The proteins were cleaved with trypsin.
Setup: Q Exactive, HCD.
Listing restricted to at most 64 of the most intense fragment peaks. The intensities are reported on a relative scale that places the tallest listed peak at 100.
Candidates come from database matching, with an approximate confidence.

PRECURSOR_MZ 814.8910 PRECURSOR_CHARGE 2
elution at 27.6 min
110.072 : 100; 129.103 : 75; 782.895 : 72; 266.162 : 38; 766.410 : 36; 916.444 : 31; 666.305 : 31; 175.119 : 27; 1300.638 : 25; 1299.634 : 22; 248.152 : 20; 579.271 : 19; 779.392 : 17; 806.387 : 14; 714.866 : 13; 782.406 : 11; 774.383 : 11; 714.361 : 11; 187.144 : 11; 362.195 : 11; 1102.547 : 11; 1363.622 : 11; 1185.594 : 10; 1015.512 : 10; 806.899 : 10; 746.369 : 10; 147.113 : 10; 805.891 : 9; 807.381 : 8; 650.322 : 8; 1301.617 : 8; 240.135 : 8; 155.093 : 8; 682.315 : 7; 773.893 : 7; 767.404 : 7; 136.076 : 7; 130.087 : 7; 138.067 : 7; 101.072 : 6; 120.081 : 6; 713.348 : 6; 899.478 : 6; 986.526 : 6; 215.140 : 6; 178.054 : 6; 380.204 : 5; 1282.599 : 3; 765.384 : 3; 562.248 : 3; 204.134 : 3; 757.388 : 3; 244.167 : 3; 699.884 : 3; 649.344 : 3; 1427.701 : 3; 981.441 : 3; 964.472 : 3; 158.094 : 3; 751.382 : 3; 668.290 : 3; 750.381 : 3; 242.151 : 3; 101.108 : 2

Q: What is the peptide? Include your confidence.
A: HKNM[+15.9949]SVHLSPC[+57.0215]FR (high, 90%)

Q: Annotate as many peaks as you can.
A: imm. K = 101.11; imm. H = 110.07; imm. F = 120.08; y1-NH3 = 158.09; y1 = 175.12; b2-H2O = 248.15; b2 = 266.16; b3-H2O = 362.20; b3 = 380.20; y4-NH3 = 562.25; y4 = 579.27; b6-CH4SO = 649.34; y11-CH4SO(2+) = 650.32; y5 = 666.31; y11(2+) = 682.32; b6 = 713.35; y12-CH4SO(2+) = 714.36; y12-CH4SO(2+) isotope = 714.87; y12(2+) = 746.37; y6 = 779.39; parent-CH4SO(2+) = 782.90; parent-H2O(2+) = 805.89; parent-NH3(2+) = 806.39; y7 = 916.44; y8 = 1015.51; y9 = 1102.55; y11-CH4SO = 1299.63; y11-CH4SO isotope = 1300.64; y11 = 1363.62

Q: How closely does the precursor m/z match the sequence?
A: The m/z should be 814.8929 in theory, so the error is -2.3 ppm.